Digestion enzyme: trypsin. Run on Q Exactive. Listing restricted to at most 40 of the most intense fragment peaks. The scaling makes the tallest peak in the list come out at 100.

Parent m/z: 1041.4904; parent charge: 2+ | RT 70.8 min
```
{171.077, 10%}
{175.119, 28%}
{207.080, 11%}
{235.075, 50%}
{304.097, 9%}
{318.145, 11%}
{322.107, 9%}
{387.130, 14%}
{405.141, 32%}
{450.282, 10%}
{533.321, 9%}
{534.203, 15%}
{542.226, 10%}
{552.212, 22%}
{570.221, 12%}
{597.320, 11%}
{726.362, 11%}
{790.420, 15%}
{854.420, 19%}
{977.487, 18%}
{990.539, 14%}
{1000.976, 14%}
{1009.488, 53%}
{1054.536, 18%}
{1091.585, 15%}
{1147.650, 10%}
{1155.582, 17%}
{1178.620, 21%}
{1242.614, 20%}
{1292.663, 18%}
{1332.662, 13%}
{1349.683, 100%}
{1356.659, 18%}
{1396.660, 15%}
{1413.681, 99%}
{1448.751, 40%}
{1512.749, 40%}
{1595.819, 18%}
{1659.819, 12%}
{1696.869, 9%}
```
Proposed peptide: M(ox)SSTFVGNSTSIQEM(ox)FKR
ID confidence: confident, 99%
Formula: C87H140N24O31S2
Monoisotopic mass: 2080.9558 Da
Share of listed intensity explained: 89%
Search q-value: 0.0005
Protein match: Tubulin beta chain (A1YZ12)
Identified fragments: 171.077 [b2-64], 175.119 [y1], 207.080 [a2], 235.075 [b2], 304.097 [b3-18], 322.107 [b3], 405.141 [b4-18], 450.282 [y3], 533.321 [y4-64], 542.226 [a5], 552.212 [b5-18], 570.221 [b5], 597.320 [y4], 726.362 [y5], 790.420 [y6-64], 854.420 [y6], 990.539 [y8-64], 1009.488 [parent-64^2], 1054.536 [y8], 1091.585 [y9-64], 1155.582 [y9], 1178.620 [y10-64], 1242.614 [y10], 1292.663 [y11-64], 1349.683 [y12-64], 1356.659 [y11], 1396.660 [y12-17], 1413.681 [y12], 1448.751 [y13-64], 1512.749 [y13], 1595.819 [y14-64], 1659.819 [y14], 1696.869 [y15-64]